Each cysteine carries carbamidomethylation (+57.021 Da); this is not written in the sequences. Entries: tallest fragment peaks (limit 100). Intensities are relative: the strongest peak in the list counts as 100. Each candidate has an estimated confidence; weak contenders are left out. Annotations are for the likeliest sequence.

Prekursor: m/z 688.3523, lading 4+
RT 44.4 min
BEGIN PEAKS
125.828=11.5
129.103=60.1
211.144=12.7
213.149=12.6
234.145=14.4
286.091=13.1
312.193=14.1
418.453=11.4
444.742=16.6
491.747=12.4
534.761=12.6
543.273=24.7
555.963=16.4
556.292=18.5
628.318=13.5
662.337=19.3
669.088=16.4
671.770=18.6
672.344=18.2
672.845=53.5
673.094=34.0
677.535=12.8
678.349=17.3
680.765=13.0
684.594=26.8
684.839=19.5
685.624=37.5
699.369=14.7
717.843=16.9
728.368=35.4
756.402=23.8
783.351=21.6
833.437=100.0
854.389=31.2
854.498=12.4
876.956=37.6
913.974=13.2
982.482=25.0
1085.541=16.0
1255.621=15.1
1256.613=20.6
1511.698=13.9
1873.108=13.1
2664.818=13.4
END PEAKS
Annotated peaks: y2+ +SK 234.145; y8+ 783.351; y9+ +A 854.389; y10+ +K 982.482; y10++ 491.747; y13+ +SSV 1255.621; y13++ 628.318; y15++ +TV 728.368; y17++ +PL 833.437; y17+++ 555.963; y18++ +S 876.956; b6+ 756.402; b9+ +NQS 1085.541; b9++ 543.273; y1-H2O+ 129.103; b9-NH3++ 534.761; int. PL 211.144; int. PLT 312.193; y17+++ 13C 556.292
Plausible peptides:
1. DKRDLQNQSPLTVSSVKASSSSSNSK (probable, 90%)
Elemental formula: C111H192N36O45 | Explained intensity: 52% | Bonds covered: 9 of 25 | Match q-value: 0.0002 | Organism: Trichoplusia ni

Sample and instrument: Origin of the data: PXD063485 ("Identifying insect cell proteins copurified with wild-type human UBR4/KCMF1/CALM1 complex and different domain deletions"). Sample source (organism): Trichoplusia ni. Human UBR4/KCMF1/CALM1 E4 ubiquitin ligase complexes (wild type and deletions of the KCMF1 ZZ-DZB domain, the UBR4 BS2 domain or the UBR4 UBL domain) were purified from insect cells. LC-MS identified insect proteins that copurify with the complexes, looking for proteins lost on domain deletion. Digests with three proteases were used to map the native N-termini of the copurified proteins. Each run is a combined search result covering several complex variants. The sample: strain: High Five cells; material: purified recombinant human UBR4/KCMF1/CALM1 complex with copurified insect proteins; extract: HisTrap affinity and size-exclusion purification. The sample was digested using Asp-N. The fragmentation method was HCD, and the measurements were made on Orbitrap Exploris 480.